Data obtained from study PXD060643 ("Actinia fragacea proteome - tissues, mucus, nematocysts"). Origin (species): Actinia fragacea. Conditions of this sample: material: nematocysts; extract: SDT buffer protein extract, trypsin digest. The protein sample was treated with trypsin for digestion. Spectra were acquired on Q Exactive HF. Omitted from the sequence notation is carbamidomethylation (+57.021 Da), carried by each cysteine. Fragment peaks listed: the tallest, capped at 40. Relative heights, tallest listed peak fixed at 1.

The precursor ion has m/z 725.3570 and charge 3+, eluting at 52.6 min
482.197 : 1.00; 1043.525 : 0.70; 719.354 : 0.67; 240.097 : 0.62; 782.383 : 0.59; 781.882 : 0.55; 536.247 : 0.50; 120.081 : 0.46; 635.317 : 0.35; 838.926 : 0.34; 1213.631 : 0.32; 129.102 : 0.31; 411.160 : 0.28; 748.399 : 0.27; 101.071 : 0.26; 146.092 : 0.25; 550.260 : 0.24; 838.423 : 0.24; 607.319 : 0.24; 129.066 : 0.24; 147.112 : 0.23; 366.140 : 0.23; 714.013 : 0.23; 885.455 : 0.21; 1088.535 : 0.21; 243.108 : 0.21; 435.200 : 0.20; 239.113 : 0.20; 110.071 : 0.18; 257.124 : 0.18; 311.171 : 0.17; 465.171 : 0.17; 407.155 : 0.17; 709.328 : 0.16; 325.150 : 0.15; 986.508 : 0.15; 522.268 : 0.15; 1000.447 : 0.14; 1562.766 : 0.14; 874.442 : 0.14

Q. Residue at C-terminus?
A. Lysine, symbol K.

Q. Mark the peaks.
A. 101.07 is a1, 110.07 is H immonium, 120.08 is F immonium, 129.10 is y1-H2O, 147.11 is y1, 239.11 is b2-H2O, 240.10 is b2-NH3, 243.11 is int GNA, 257.12 is b2, 407.16 is int DSFG, 411.16 is b4-NH3, 435.20 is y3, 482.20 is b5-NH3, 522.27 is y9^2, 536.25 is y4, 607.32 is y11^2, 635.32 is y5, 709.33 is b7-H2O, 719.35 is parent-H2O^3, 748.40 is y6, 781.88 is y14^2, 782.38 is y14^2 isotope, 838.42 is y15^2, 838.93 is y15^2 isotope, 885.46 is y7, 986.51 is y8, 1000.45 is b10-H2O, 1043.53 is y9, 1213.63 is y11, 1562.77 is y14

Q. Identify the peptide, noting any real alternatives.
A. QQGNAIDSFGIGTHLVTCQK [0.99]